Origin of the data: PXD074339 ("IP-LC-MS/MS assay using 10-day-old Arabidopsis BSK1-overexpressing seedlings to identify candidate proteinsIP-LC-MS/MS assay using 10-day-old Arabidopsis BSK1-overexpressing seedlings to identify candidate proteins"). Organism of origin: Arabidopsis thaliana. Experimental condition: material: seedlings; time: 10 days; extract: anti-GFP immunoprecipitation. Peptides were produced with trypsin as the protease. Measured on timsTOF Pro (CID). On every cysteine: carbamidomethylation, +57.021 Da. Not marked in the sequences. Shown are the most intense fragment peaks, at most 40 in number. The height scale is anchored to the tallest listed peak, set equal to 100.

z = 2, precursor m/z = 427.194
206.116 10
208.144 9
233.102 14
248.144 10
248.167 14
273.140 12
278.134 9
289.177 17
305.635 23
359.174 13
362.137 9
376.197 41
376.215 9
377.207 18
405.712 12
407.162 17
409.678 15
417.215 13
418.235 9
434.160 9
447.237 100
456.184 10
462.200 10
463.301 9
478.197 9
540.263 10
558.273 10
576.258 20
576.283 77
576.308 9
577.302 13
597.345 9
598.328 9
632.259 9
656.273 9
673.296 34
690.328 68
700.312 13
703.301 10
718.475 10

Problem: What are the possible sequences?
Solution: YNEASGGR (near certain)

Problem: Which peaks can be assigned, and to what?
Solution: 359.17 y4-17; 376.20 y4; 407.16 b3; 447.24 y5; 478.20 b4; 558.27 y6-18; 576.28 y6; 673.30 y7-17; 690.33 y7

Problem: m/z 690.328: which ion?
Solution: mz=690.328; ion=y7; description=the last 7 residues (NEASGGR), charge 1+

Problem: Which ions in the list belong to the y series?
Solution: y4, y5, y6 and y7.

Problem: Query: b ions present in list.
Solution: b3 and b4.